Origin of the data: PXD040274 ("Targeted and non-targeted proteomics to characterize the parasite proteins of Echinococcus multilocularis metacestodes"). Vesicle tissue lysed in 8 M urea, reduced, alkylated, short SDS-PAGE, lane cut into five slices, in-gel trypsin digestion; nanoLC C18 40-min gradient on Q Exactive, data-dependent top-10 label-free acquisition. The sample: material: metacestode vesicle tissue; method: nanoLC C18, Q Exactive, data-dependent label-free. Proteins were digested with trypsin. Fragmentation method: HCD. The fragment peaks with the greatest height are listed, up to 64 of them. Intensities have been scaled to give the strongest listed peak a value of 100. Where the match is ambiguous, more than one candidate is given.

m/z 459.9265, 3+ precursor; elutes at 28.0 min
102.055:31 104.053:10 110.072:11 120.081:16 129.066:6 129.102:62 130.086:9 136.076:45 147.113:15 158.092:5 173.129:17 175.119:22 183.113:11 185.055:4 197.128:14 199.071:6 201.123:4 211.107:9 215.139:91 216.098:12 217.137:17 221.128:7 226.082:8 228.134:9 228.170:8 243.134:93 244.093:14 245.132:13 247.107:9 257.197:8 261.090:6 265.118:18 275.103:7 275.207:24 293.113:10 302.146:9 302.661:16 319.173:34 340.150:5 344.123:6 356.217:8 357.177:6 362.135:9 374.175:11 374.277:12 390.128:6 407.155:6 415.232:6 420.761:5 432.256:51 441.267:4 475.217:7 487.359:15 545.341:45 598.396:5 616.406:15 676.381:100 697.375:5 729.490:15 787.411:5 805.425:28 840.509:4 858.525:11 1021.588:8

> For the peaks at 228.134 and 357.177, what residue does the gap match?
Spacing 129.043 -> glutamate (E), residue mass 129.043.

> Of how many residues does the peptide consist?
Its length is 11 residues.

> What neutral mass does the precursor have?
The calculation (m/z − 1.00728) × 3 returns 1376.758 Da.

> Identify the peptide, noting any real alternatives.
LNEYEIELVKK [99%]

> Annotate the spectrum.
[(102.055, "E immonium"), (129.102, "y1-H2O"), (130.086, "y1-NH3"), (136.076, "Y immonium"), (147.113, "y1"), (211.107, "b2-NH3"), (228.134, "b2"), (257.197, "y2-H2O"), (275.207, "y2"), (340.150, "b3-NH3"), (357.177, "b3"), (374.277, "y3"), (420.761, "y7-H2O^2"), (487.359, "y4"), (598.396, "y5-H2O"), (616.406, "y5"), (729.490, "y6"), (840.509, "y7-H2O"), (858.525, "y7"), (1021.588, "y8")]